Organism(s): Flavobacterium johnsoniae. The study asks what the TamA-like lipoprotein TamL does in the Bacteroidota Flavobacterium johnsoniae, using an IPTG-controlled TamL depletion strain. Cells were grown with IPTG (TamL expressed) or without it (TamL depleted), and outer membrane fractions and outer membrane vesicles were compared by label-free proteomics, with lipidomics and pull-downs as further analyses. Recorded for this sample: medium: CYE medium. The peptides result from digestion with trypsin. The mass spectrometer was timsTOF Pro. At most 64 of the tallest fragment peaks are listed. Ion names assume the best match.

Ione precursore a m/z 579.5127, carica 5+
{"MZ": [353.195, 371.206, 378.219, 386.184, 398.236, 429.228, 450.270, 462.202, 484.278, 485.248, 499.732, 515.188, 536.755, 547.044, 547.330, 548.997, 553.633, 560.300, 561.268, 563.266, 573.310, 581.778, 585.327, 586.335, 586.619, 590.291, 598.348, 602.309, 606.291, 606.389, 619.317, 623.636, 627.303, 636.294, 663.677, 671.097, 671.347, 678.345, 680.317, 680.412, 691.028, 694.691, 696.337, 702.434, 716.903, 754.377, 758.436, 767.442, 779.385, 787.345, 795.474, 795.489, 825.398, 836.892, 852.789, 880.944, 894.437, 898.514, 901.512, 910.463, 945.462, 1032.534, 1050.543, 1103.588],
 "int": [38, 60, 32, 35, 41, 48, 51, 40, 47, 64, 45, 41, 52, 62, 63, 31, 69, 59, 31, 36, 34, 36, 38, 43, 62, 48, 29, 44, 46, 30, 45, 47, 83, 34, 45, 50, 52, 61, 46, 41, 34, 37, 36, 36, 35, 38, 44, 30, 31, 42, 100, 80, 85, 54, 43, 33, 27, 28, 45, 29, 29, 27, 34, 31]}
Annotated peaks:
| m/z | ion |
|---|---|
| 371.206 | y3 |
| 484.278 | y4 |
| 585.327 | y5 |
| 795.474 | y7 |
| 398.236 | y7++ |
| 1103.588 | y19++ |
| 894.437 | y23+++ |
| 429.228 | b4 |
| 353.195 | y3-H2O |
| 680.412 | y6-H2O |
| 671.347 | b6-NH3 |
Leading candidate: LVESMKDVVSHEFFHIVTPLTIHSK
Estimated probability: 90%
Other possibilities: none
Mods: none; Molecular formula: C133H209N33O37S; Monoisotopic mass: 2892.5208 Da; Explained intensity: 18%; Bonds covered: 7 of 24; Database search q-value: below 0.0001; Measured neutral mass: 2892.527 Da; Order not fixed by the main ion series: L1-V2, E3-S4, M5-K6, D7-T18, P19-L20, H23-K25